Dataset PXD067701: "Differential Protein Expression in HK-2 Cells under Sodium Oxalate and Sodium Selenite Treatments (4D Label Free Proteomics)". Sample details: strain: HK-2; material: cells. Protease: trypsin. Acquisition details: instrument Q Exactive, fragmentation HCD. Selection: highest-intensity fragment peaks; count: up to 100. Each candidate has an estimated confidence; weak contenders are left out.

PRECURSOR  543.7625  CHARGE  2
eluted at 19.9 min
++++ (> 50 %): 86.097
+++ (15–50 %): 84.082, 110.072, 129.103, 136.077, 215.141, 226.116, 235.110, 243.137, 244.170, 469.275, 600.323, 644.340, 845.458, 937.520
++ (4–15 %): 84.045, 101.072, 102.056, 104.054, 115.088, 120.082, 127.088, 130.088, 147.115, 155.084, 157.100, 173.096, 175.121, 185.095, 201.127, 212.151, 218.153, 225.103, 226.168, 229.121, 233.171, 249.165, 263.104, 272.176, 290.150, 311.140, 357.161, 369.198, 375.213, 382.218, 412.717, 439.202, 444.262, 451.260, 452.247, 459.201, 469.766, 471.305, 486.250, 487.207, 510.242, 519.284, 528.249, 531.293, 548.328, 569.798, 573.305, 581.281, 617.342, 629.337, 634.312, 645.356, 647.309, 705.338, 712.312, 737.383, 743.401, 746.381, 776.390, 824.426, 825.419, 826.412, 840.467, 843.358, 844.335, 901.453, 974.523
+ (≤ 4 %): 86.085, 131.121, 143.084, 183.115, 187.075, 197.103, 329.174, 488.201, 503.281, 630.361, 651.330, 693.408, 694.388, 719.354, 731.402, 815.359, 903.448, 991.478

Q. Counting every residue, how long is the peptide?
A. The peptide has 9 residues.

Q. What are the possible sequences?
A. DFSHPQMPK 0.99

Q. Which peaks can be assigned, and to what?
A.
ion	m/z
imm Q-NH3	84.045
imm K-NH3	84.082
imm Q	101.072
imm M	104.054
imm H	110.072
imm F	120.082
y1-H2O	129.103
y1-NH3	130.088
y1	147.115
a2	235.110
y2	244.170
b2	263.104
y6++	369.198
y3	375.213
y7++	412.717
a4	459.201
y8++	486.250
b4	487.207
y4	503.281
y5	600.323
b6	712.312
y6	737.383
a7	815.359
y7	824.426
b7	843.358

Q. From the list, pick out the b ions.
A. b2, b4, b6 and b7.

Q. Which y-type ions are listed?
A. y1, y2, y3, y4, y5, y6, y7 and y8.